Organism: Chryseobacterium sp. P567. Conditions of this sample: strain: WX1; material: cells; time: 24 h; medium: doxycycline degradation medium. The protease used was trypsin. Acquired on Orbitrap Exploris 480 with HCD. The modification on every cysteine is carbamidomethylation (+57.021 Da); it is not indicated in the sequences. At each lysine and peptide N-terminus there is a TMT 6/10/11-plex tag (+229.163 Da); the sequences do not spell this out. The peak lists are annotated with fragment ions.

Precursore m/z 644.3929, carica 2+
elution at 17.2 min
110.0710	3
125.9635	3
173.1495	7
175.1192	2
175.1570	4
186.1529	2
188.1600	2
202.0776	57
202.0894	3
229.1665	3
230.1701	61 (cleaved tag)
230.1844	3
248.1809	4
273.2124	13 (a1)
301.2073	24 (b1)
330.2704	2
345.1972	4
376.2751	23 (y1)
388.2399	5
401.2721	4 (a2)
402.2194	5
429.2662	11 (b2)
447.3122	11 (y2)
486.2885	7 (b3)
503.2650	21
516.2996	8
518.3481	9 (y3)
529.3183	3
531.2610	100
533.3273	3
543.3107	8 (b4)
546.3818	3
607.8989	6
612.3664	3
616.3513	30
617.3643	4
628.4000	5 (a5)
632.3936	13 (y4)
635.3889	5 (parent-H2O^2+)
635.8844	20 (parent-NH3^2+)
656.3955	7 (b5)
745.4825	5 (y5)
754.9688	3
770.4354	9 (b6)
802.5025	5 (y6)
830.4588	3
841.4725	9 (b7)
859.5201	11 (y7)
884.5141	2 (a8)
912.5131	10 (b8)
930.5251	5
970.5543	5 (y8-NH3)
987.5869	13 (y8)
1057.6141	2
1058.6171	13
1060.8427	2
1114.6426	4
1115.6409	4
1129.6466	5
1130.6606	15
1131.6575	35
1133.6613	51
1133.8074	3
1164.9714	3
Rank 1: AQGGINAAK - 99%
Modifications: only the fixed ones; Precursor error: +0.0 ppm; Matched intensity: 40%; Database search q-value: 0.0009